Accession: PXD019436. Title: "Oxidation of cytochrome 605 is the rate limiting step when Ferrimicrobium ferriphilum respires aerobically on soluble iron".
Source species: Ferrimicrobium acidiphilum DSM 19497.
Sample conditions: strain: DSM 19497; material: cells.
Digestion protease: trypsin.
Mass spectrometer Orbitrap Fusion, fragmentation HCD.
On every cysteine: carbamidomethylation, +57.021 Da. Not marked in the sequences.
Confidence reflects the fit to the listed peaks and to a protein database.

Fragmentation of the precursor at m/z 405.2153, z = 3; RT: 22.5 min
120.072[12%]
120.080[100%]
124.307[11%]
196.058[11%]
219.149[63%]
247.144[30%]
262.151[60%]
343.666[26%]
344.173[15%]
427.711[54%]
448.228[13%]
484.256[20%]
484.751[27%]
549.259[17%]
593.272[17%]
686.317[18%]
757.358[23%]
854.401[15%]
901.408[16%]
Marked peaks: 120.080 is Imm-F; 219.149 is a2; 247.144 is b2; 262.151 is y2; 343.666 is y6^2; 427.711 is y8^2; 484.256 is y9^2; 549.259 is y5; 686.317 is y6; 757.358 is y7; 854.401 is y8
Sequence: FVLPAHTADSR
Assignment confidence: 99%
PTMs: none
Monoisotopic mass: 1212.6251 Da
Error: -0.9 ppm
Share of listed intensity explained: 78%
Bonds covered: 6 of 10
Measured neutral mass: 1212.624 Da
Termini: one end was not made by the enzyme
Order not fixed by the main ion series: F1-V2, T7-D9, S10-R11